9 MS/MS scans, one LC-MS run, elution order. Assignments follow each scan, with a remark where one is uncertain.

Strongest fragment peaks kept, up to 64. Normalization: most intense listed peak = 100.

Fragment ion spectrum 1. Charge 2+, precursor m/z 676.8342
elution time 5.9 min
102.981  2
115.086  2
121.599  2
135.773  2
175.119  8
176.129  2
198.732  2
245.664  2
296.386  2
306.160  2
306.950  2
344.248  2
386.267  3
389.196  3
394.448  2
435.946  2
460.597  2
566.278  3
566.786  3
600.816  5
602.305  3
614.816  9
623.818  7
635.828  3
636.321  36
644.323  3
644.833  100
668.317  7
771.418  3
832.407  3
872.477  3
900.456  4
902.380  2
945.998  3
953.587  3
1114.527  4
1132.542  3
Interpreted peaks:
p-CH4SO^2	644.83
y1	175.12
p-NH3^2	668.32
b5	900.46
y3-CH4SO	389.20
b4	771.42
b1	386.27
y2	306.16
Suggested sequence: [+229.1629]-RQQEEM[+15.9949]MR
Estimated confidence: 80%
Next best: [+229.1629]-RQQEEMM[+15.9949]R - 10%
The doubt is over which residue is modified.

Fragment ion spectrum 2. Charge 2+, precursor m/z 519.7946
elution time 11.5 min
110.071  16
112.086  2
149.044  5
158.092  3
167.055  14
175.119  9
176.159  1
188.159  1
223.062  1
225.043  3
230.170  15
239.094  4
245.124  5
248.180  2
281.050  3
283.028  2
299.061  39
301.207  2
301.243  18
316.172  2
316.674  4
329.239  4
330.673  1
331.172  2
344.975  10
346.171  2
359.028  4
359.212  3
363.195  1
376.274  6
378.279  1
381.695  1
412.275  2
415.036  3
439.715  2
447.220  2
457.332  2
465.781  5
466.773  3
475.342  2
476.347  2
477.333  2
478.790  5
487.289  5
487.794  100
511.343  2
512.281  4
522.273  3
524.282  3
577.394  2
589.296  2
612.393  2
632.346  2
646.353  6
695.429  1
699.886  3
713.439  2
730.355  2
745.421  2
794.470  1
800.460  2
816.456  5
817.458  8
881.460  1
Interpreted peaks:
p-CH4SO^2	487.79
a1	301.24
tag ion	230.17
y1	175.12
y6-CH4SO	646.35
y2-NH3	245.12
b1	329.24
y1-NH3	158.09
b5-CH4SO	713.44
b4-CH4SO	612.39
b3-CH4SO	511.34
imm. R-NH3	112.09
b2-CH4SO	412.28
y4-NH3	447.22
y3-NH3	346.17
y3	363.20
Suggested sequence: [+229.1629]-VM[+15.9949]VTTSR
Estimated confidence: 90%
Modifications: a TMT 6/10/11-plex tag on the N-terminus and oxidation on M2
Residues the ladder does not order: M2-T4, T5-S6

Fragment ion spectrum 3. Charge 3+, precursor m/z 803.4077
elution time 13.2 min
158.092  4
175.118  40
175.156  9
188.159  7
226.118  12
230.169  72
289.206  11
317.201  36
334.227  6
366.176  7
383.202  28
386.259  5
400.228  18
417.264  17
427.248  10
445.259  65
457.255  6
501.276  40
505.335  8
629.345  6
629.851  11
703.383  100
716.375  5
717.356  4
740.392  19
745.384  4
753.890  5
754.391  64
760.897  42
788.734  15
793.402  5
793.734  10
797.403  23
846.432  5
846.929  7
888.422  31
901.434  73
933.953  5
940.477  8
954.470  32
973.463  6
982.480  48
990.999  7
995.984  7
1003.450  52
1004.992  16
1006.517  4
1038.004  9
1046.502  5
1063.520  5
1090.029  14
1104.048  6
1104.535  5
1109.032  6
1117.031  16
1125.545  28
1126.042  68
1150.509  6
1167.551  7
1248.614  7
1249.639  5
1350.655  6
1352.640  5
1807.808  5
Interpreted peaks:
y10^2	703.38
y8	901.43
tag ion	230.17
b2	445.26
b10^2	754.39
b8	1003.45
y16^2	982.48
y11^2	760.90
y4	501.28
y1	175.12
b1	317.20
b14^2	954.47
b7	888.42
y3-NH3	383.20
p-H2O^3	797.40
y3	400.23
a2	417.26
b15^2	1004.99
int. QP	226.12
a1	289.21
y9^2	629.85
b2-H2O	427.25
int. FK[+229.1629]	505.34
b15-H2O^2	995.98
y13^2	846.93
b4	629.35
b17-NH3^2	1109.03
b9	1150.51
b12^2	846.43
y15^2	933.95
b5	716.38
y17^2	1046.50
b10-H2O^2	745.38
y6	717.36
y1-NH3	158.09
Suggested sequence: [+229.1629]-SQPSSGDDFK[+229.1629]PSSETPQR
Estimated confidence: 99%
Modifications: a TMT 6/10/11-plex tag on the N-terminus and a TMT 6/10/11-plex tag on K10
Residues the ladder does not order: G6-D7, P11-S12, S13-E14, P16-Q17

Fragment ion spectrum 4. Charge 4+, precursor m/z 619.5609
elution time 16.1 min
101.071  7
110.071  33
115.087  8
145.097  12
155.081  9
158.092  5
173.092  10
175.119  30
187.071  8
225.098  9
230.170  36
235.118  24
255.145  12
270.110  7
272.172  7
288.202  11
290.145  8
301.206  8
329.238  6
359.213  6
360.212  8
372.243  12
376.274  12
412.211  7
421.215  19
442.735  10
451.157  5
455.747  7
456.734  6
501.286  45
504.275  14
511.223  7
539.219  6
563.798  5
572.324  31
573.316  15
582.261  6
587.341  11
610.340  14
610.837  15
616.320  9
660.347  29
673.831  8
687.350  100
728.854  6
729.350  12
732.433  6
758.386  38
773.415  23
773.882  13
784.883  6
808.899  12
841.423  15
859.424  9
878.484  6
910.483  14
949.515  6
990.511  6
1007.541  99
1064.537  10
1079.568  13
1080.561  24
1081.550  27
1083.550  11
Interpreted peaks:
b5	687.35
y9	1007.54
b3	501.29
b6	758.39
tag ion	230.17
imm. H	110.07
b4	572.32
y1	175.12
y6	660.35
int. HP	235.12
b7-H2O	841.42
y5	573.32
y8	910.48
y9^2	504.28
y15^2	808.90
y2-NH3	255.15
int. AT-CO	145.10
b2	372.24
y13-NH3^2	729.35
int. AT	173.09
int. GP	155.08
y11^2	616.32
int. SH	225.10
int. AD	187.07
b1	301.21
y12^2	673.83
y8^2	455.75
y2	272.17
imm. Q	101.07
y13-H2O^2	728.85
y9-NH3	990.51
y10-H2O^2	563.80
y1-NH3	158.09
Suggested sequence: [+229.1629]-AAEADATAAQDSHPHLSGPFPR
Estimated confidence: 99%
Modifications: a TMT 6/10/11-plex tag on the N-terminus
Residues the ladder does not order: A8-Q10, S12-H13, H15-L16, G18-F20

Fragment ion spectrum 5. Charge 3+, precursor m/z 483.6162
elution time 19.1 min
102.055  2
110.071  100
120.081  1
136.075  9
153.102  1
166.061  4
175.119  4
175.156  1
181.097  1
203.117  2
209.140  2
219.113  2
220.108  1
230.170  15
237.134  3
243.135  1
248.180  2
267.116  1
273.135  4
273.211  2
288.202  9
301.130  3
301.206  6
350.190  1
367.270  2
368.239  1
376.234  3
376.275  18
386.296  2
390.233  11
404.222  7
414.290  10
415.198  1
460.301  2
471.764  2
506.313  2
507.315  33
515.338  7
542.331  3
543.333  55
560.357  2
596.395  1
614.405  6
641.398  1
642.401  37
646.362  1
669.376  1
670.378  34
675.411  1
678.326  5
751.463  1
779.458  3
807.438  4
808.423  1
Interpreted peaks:
imm. H	110.07
b3	543.33
b4	642.40
y3	670.38
y2	507.32
y1	376.28
tag ion	230.17
b5^2	390.23
b2	414.29
imm. Y	136.08
a3	515.34
y4^2	404.22
b1	301.21
a4	614.41
int. HY-CO	273.14
y4	807.44
int. VH	237.13
b5	779.46
int. HY	301.13
a1	273.21
b6^2	471.76
imm. E	102.06
int. VH-CO	209.14
a2	386.30
a5	751.46
int. LE	243.14
Suggested sequence: [+229.1629]-ALEVHYMK[+229.1629]
Estimated confidence: 99%
Modifications: a TMT 6/10/11-plex tag on the N-terminus and a TMT 6/10/11-plex tag on K8
Residues the ladder does not order: none

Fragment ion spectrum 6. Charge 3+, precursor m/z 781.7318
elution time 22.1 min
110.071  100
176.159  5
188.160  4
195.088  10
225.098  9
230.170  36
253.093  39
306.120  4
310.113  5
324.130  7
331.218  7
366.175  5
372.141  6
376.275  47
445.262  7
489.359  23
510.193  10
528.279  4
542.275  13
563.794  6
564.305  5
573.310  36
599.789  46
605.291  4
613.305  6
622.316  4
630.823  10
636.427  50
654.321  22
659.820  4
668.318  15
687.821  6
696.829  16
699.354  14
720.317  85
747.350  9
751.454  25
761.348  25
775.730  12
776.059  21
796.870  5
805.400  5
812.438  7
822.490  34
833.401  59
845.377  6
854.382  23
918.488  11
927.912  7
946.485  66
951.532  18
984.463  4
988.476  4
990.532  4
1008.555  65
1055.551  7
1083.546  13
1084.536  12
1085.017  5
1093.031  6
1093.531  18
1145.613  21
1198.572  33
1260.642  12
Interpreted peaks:
imm. H	110.07
b4	720.32
b6	946.49
y7	1008.56
b5	833.40
y3	636.43
y1	376.28
b8^2	599.79
int. HD	253.09
tag ion	230.17
y8^2	573.31
y5	822.49
b8	1198.57
b11^2	761.35
y4	751.45
y2	489.36
b13^2	854.38
y8	1145.61
p-NH3^3	776.06
y6	951.53
b10^2	696.83
b9^2	668.32
y10^2	699.35
b7^2	542.28
b7	1083.55
y9	1260.64
p-H2O^3	775.73
a6	918.49
int. HG	195.09
y9^2	630.82
int. HD-CO	225.10
b14^2	927.91
y12^2	812.44
b1	331.22
int. HGE	324.13
a7	1055.55
b2	445.26
b10-H2O^2	687.82
b13-H2O^2	845.38
y8-H2O^2	564.31
b12^2	796.87
int. LHD	366.18
int. DHG	310.11
y9-NH3^2	622.32
int. HGE-H2O	306.12
b3	605.29
b15^2	984.46
Suggested sequence: [+229.1629]-TNC[+57.0215]DLLHDHGEADFLK[+229.1629]
Estimated confidence: 99%
Modifications: a TMT 6/10/11-plex tag on the N-terminus, carbamidomethylation on C3 and a TMT 6/10/11-plex tag on K16
Residues the ladder does not order: none

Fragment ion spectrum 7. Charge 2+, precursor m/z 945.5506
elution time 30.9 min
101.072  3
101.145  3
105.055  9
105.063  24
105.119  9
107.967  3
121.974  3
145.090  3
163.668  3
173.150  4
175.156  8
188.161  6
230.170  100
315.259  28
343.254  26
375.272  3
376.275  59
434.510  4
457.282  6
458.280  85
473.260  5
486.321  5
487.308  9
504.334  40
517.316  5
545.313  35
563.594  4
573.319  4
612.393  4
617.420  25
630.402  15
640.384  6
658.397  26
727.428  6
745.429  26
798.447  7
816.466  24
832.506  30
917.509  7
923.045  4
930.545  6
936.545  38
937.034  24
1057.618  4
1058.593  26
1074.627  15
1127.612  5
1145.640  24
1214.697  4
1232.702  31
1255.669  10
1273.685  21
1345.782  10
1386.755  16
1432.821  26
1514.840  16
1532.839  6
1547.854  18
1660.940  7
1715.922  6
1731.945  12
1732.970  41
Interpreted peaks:
tag ion	230.17
b2	458.28
y1	376.28
y2	504.33
p-H2O^2	936.55
b3	545.31
y9	1232.70
y5	832.51
a1	315.26
b5	745.43
b1	343.25
b4	658.40
b8	1058.59
y11	1432.82
y3	617.42
p-NH3^2	937.03
b6	816.47
b10	1273.69
y12	1547.85
b11	1386.76
a4	630.40
y7	1074.63
y10	1345.78
b10-H2O	1255.67
y2-NH3	487.31
b4-H2O	640.38
b9-H2O	1127.61
a3	517.32
y2-H2O	486.32
y9-H2O	1214.70
y7-NH3	1057.62
imm. Q	101.07
Suggested sequence: [+229.1629]-IDSLSAELSQLQK[+229.1629]
Estimated confidence: 99%
Modifications: a TMT 6/10/11-plex tag on the N-terminus and a TMT 6/10/11-plex tag on K13
Residues the ladder does not order: E7-L8, S9-Q10

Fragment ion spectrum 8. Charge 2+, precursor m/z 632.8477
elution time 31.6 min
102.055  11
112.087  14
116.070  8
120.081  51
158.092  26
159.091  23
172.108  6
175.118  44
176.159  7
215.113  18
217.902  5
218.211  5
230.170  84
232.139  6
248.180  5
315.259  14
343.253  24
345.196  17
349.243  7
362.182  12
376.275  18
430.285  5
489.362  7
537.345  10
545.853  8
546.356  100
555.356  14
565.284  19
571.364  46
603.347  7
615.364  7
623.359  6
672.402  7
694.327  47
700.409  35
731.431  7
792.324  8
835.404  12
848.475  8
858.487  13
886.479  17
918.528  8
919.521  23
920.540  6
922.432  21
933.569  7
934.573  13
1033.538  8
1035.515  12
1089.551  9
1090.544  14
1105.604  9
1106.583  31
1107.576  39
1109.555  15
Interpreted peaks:
tag ion	230.17
imm. F	120.08
y5	694.33
b3	571.36
y1	175.12
b4	700.41
y1-NH3	158.09
b1	343.25
imm. W	159.09
y7	922.43
y4	565.28
y2-NH3	215.11
b5	886.48
a1	315.26
imm. R-NH3	112.09
a5	858.49
y3-NH3	362.18
imm. E	102.06
y6-NH3	792.32
b6	1033.54
y2	232.14
Suggested sequence: [+229.1629]-ILDEWFGR
Estimated confidence: 99%
Modifications: a TMT 6/10/11-plex tag on the N-terminus
Residues the ladder does not order: L2-D3

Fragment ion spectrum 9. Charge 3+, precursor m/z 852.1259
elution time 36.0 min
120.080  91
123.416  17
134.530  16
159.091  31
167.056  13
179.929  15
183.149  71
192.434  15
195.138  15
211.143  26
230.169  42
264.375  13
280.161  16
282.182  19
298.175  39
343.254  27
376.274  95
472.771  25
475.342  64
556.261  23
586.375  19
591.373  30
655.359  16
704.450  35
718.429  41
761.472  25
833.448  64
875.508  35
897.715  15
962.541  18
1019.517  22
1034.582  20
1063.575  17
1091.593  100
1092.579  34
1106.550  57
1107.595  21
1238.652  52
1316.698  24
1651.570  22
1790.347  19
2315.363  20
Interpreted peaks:
b8	1091.59
y1	376.27
imm. F	120.08
int. PI-CO	183.15
y2	475.34
y5	833.45
y7	1106.55
b9	1238.65
tag ion	230.17
y4	718.43
int. PIS	298.18
b6	875.51
b4	704.45
imm. W	159.09
b3	591.37
b1	343.25
int. PI	211.14
b5	761.47
y9	1316.70
y6	1019.52
y3-H2O	586.38
b7	962.54
int. PIS-H2O	280.16
Suggested sequence: [+229.1629]-IFTLGNSEFPISWDNEVK[+229.1629]
Estimated confidence: 99%
Modifications: a TMT 6/10/11-plex tag on the N-terminus and a TMT 6/10/11-plex tag on K18
Residues the ladder does not order: F2-T3, P10-I11, N15-E16

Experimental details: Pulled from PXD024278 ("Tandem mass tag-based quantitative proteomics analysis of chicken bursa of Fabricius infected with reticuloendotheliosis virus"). Sampled organism(s): Gallus gallus. Bursa ground in liquid nitrogen, TCA/acetone precipitation, SDS lysis, trypsin digestion, TMT labelling and pooling, high-pH reversed-phase fractionation into 6 fractions; nanoLC (EASY-nLC 1000) Q Exactive Plus DDA. Sample conditions: strain: specific-pathogen-free chicken; material: bursa of Fabricius; fraction: 5. The proteins underwent trypsin digestion. Fragmentation was carried out by HCD, with Q Exactive Plus as the instrument.